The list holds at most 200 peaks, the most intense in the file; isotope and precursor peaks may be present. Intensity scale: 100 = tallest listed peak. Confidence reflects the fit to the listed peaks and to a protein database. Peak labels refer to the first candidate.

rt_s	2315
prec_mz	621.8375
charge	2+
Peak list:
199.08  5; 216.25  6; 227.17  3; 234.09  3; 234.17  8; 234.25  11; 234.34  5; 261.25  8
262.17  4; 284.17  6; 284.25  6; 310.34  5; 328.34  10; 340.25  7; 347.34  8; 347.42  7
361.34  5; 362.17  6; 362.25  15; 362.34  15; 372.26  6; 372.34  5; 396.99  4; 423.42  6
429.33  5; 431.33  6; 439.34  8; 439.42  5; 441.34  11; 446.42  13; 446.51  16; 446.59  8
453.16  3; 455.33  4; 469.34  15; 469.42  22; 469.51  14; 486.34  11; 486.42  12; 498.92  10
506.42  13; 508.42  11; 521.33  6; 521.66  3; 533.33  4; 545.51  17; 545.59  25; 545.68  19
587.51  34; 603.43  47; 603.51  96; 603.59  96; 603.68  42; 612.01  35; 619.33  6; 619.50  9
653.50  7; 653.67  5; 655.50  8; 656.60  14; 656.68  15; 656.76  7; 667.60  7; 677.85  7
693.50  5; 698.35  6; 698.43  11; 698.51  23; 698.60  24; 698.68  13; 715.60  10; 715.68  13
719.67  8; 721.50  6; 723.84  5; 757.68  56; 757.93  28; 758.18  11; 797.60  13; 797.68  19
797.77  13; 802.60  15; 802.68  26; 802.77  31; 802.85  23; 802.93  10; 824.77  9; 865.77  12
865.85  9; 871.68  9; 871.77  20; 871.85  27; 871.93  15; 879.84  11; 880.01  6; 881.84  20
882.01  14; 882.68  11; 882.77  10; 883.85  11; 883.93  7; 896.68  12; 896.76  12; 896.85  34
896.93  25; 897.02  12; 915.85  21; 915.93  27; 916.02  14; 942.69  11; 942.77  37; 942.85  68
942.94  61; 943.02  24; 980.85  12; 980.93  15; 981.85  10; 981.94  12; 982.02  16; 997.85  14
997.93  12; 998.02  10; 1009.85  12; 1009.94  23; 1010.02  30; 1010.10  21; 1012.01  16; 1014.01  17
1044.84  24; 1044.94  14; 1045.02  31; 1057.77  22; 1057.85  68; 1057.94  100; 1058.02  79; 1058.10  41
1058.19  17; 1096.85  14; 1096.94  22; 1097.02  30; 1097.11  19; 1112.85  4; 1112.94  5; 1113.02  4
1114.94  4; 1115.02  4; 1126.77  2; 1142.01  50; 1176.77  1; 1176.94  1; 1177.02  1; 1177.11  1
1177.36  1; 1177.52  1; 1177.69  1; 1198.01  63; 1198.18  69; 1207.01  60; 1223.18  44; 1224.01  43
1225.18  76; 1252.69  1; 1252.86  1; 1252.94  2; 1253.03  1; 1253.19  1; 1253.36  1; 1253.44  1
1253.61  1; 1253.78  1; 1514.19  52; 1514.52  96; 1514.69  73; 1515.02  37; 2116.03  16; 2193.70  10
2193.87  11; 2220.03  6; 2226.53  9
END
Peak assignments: 1057.94 y10, 942.85 y9, 757.68 y7, 896.85 b8, 1010.02 b9, 1097.02 b10, 871.85 y8, 545.59 y5, 698.60 b6, 469.42 b4-NH3, 797.68 b7, 446.51 y4, 486.42 b4, 234.25 y2, 879.84 b8-NH3, 347.34 y3, 372.34 b3
Sequence: (+57.02)-KDANPDVVLSK, 0.15; or K(+57.02)DANPDVVLSK, 0.15; or KD(+57.02)ANPDVVLSK, 0.05

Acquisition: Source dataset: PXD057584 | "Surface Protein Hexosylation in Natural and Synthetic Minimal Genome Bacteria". The study covers Mycoplasmoides genitalium G37 and Mycoplasma mycoides subsp. capri str. GM12. Sample details: strain: JCVI-Syn3A; material: membrane-enriched cell fraction; genotype: synthetic minimal genome; medium: SP4 medium with 3 mg/mL maltose; time: stationary phase; extract: trypsin/Lys-C digest, C18 cleanup. For digestion, trypsin was used. Analysis was carried out on LTQ Orbitrap Velos Pro. Expect fragment mass errors of up to 0.5 m/z.